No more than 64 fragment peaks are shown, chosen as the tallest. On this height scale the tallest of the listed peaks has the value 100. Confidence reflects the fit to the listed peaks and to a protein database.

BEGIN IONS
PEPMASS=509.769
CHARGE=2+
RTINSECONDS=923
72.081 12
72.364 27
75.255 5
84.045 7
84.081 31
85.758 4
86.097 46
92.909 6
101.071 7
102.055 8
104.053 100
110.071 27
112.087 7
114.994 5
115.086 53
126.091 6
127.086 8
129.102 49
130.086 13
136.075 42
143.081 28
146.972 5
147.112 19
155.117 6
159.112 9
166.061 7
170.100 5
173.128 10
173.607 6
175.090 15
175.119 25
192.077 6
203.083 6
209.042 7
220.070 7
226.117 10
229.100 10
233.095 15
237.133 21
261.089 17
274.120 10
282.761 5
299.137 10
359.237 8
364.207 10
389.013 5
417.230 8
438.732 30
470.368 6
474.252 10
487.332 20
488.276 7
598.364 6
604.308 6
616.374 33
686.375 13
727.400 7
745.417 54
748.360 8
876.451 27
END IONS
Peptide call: AAMEEALRK
Reliability: 99%
Modified residues: none; Theoretical neutral mass: 1017.5277 Da; Cleavages seen: 6 of 8; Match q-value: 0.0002; Observed mass: 1017.523 Da
Fragment matches:
ion	m/z
y(1) +K	147.112
y(4) +ALR	487.332
y(5) +E	616.374
y(6) +E	745.417
y(7) +M	876.451
y(7)^2+	438.732
y(8)^2+ +A	474.252
b(2) +AA	143.081
b(3) +M	274.120
y(1)-18	129.102
y(1)-17	130.086
y(5)-18	598.364
y(6)-18	727.400
y(6)-18^2+	364.207
a(2)	115.086
AM-28 internal	175.090
AM internal	203.083
ME-28 internal	233.095
ME internal	261.089
immonium E-18	84.045
immonium K-17	84.081
immonium L/I	86.097
immonium E	102.055
immonium M	104.053
immonium R-17	112.087

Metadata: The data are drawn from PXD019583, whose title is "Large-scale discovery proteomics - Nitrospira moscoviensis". Sample species: Nitrospira moscoviensis. Proteolysis was carried out with trypsin. Data acquired on Q Exactive.